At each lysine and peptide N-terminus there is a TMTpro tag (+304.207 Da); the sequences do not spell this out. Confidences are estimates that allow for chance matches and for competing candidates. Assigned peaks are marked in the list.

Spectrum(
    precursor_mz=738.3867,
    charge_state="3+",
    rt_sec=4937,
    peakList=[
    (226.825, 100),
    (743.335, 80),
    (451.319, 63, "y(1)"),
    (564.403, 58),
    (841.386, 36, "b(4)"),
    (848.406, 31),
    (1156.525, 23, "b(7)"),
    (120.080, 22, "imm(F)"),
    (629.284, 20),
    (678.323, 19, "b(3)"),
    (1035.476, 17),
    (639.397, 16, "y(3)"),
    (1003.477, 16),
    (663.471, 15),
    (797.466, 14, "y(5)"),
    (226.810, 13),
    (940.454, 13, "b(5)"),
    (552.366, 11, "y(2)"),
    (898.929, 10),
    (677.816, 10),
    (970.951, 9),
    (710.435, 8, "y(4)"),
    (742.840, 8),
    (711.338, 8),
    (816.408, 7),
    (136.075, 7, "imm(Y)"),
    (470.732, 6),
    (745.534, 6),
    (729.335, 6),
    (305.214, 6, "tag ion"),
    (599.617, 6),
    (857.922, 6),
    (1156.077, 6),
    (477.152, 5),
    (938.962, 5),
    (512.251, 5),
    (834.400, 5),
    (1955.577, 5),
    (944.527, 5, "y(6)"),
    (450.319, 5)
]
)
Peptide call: EEDYVTDIFSASTK
How sure: 50%
Competing matches: EEDYVTDLFSASTK (50%)
Measured neutral mass: 2212.138 Da

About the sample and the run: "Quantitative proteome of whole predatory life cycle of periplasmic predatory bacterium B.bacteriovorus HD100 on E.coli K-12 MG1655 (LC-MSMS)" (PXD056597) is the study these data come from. The sample is from Bdellovibrio bacteriovorus HD100. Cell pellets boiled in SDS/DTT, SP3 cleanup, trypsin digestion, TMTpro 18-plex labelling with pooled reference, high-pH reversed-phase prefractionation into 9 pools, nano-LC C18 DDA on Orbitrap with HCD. The sample: strain: HD100 and K-12 MG1655; material: cell pellet; genotype: wild type; medium: Ca/HEPES buffer. Cleavage enzyme: trypsin. The mass spectrometer used for acquisition was Orbitrap Fusion Lumos.